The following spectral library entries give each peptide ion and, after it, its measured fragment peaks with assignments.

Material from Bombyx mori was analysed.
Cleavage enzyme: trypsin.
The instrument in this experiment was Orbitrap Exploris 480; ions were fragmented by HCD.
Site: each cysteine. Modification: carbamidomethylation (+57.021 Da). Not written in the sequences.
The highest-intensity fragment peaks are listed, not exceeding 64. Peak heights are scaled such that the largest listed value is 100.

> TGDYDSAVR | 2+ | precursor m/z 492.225
104.0529 6
110.0715 13
112.0870 4 imm(R-NH3)
113.0713 8
115.0500 6
116.0710 5
127.0507 4
129.1025 18
130.0865 6
131.0816 58 a2+
136.0758 84 imm(Y)
141.0663 7 b2-H2O+
145.0431 5
147.1129 10
158.0925 7 y1-NH3+
159.0766 77 b2+
173.0559 4 internal GD
175.0908 10
175.1191 57 y1+
191.0821 6
195.1126 7
202.1193 12
209.1034 6
215.1394 4
232.1406 19
233.0924 7
251.1027 30 internal DY-CO
256.0930 20 b3-H2O+
257.1616 9 y2-NH3+
261.0884 4
266.1505 33
274.1037 78 b3+
274.1851 8 y2+
279.0980 11 internal DY
290.1144 4
345.2249 16 y3+
345.6996 4
347.1675 6 y6-NH3++
349.2239 34
409.1732 5
432.2568 97 y4+
465.3189 15
476.2913 6
529.2744 5 y5-H2O+
530.2628 5 y5-NH3+
534.1810 4 b5-H2O+
547.2839 100 y5+
552.1955 4 b5+
579.3641 10
622.2983 4
693.3270 4 y6-NH3+
707.4215 12
710.3479 99 y6+
740.3419 7
765.2985 6
783.3050 4
804.4339 4
807.3644 4 y7-H2O+
808.3560 4 y7-NH3+
821.4662 10
825.3754 75 y7+
832.4389 4
864.3863 7 y8-H2O+
882.3959 75 y8+
Estimated confidence: 99%

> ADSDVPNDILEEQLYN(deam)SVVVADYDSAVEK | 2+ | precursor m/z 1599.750
258.1453 17 y2-H2O+
274.1041 7 b3+
276.1563 21 y2+
318.0939 9 internal DSD
327.1306 93 internal PND
344.1581 8
371.1177 14 b4-H2O+
375.2251 24 y3+
389.1301 47 b4+
412.2203 26
417.1623 7 internal DSDV
440.2150 64 internal PNDI
442.1958 7
446.2622 17 y4+
460.2043 20 a5+
470.1885 7 b5-H2O+
488.1996 30 b5+
525.3053 8
533.2944 45 y5+
553.2991 34 internal PNDIL
648.3211 24 y6+
682.3455 30 internal PNDILE
722.3029 13
793.3761 7 y7-H2O+
811.3857 72 y7+
814.3225 8 b8+
821.3706 10
828.3504 11
909.3982 10 b9-H2O+
910.3798 8 b9-NH3+
926.4128 50 y8+
939.4447 29
941.4312 7
997.4500 100 y9+
1035.5054 7
1040.4919 11 b10+
1052.5270 19
1096.5183 72 y10+
1169.5216 7
1195.5883 62 y11+
1215.5858 8
1294.6530 16 y12+
1298.5757 8 b12+
1330.6243 12
1356.6578 14
1381.6909 39 y13+
1426.6329 7 b13+
1495.7340 7
1496.7181 42 y14+
1615.7985 8
1659.7876 51 y15+
1661.7563 12
1772.8728 31 y16+
1773.8516 20
1774.8314 7
1883.9036 14 y17-NH3+
1900.9232 19 y17+
2029.9762 25 y18+
2031.9281 9
2130.0486 13
2131.0396 21
2159.0127 26 y19+
2272.0979 26 y20+
2711.2695 15
Estimated confidence: 98%